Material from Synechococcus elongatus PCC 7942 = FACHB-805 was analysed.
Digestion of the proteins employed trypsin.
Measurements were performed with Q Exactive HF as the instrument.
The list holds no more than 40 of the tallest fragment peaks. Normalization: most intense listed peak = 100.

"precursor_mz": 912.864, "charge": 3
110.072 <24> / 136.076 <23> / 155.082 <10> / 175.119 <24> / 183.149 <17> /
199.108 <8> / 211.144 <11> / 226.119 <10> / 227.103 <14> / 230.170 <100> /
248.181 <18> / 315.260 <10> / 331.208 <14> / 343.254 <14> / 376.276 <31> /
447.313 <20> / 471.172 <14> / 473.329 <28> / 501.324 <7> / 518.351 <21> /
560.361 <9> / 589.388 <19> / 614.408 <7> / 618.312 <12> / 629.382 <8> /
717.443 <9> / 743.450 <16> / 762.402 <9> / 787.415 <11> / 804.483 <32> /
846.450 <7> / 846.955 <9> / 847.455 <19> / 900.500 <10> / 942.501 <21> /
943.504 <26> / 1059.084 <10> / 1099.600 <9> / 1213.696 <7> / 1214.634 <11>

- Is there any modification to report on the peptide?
  Yes (a TMT 6/10/11-plex tag on the N-terminus, a TMT 6/10/11-plex tag on K14 and a TMT 6/10/11-plex tag on K19).

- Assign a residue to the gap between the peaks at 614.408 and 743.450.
  The gap amounts to 129.042; the matching residue is glutamate (E) at residue mass 129.043.

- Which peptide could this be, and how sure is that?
  1. [TMT6plex]-ITGLELGADDYVVK[TMT6plex]PFSPK[TMT6plex]	very strong, 99%

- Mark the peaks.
  376.276 y1, 473.329 y2, 560.361 y3, 804.483 y5, 343.254 b1, 501.324 b3, 614.408 b4, 743.450 b5, 315.260 a1, 136.076 immonium Y, 230.170 cleaved tag

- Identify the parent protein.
  Probable transcriptional regulator ycf27 (Synpcc7942_1453, Q31N86), residues 92 to 110; the same sequence is also encoded elsewhere (other genes: 1).

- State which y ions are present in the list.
  y1, y2, y3 and y5.